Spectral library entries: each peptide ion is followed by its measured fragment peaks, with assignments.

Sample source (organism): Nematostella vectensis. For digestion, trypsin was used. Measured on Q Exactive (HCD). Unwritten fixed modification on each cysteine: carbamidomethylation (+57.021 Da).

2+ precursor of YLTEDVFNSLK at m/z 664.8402
102.055 3.09 (immonium E)
104.053 4.06
120.081 6.86 (immonium F)
129.102 8.40 (y_1-H2O)
130.086 3.02 (y_1-NH3)
136.076 100.00 (immonium Y)
147.113 6.56 (y_1)
187.144 2.86 (internal-LT-CO)
201.123 3.66 (internal-SL)
203.103 7.58 (internal-TE-CO)
215.139 5.57 (internal-LT)
231.098 8.95 (internal-TE)
249.160 86.38 (a_2)
260.196 2.91 (y_2)
277.155 21.33 (b_2)
346.125 7.03 (internal-TED)
347.229 6.71 (y_3)
360.192 3.22 (b_3-H2O)
378.202 3.06 (b_3)
386.214 2.97
461.275 10.00 (y_4)
538.787 2.55
539.286 5.58
574.304 3.43 (y_10-H2O 2+)
604.304 4.86
604.802 5.01
608.341 12.92 (y_5)
655.833 3.05 (precursor-H2O 2+)
660.847 2.85
661.347 4.23
707.409 10.14 (y_6)
718.354 2.67
718.860 5.51
822.436 16.05 (y_7)
951.481 12.14 (y_8)
1035.493 2.69 (y_9-NH3)
1052.525 37.08 (y_9)
1062.502 3.32
1083.475 2.61
1165.614 3.30 (y_10)
Estimated probability: 0.99